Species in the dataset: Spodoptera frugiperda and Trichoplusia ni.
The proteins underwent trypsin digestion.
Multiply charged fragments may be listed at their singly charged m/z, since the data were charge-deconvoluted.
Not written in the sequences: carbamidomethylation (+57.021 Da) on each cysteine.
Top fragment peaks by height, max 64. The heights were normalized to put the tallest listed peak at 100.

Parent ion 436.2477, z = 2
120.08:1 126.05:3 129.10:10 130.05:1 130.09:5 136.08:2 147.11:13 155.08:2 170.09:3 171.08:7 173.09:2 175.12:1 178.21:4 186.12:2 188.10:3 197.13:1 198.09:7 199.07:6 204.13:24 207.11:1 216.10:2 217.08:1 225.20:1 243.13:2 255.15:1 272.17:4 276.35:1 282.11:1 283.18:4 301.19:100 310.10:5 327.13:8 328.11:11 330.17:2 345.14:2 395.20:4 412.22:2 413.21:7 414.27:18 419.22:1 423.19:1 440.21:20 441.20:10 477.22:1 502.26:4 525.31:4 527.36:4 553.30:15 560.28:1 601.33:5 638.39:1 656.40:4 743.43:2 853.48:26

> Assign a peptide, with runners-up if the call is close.
QSELLPGK (prob. 0.99)

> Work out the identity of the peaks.
301.19: y3+ | 204.13: y2+ | 440.21: b4-H2O+ | 414.27: y4+ | 553.30: b5-H2O+ | 147.11: y1+ | 328.11: b3-NH3+ | 129.10: y1-H2O+ | 441.20: b4-NH3+ | 327.13: b3-H2O+ | 198.09: b2-H2O+ | 199.07: b2-NH3+ | 130.09: y1-NH3+ | 656.40: y6+ | 283.18: y3-H2O+ | 527.36: y5+ | 188.10: a2+ | 186.12: y2-H2O+ | 243.13: int EL | 743.43: y7+ | 330.17: int SEL | 345.14: b3+ | 155.08: int PG | 216.10: b2+ | 638.39: y6-H2O+ | 217.08: int SE

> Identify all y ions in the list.
y1, y2, y3, y4, y5, y6 and y7.

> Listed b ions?
b2 and b3.

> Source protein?
2-oxoglutarate and iron-dependent oxygenase domain-containing protein 3 (LOC118274049, A0A2H1W8T1, Spodoptera frugiperda), residues 73 to 80 (not unique: other genes encoding it, 1).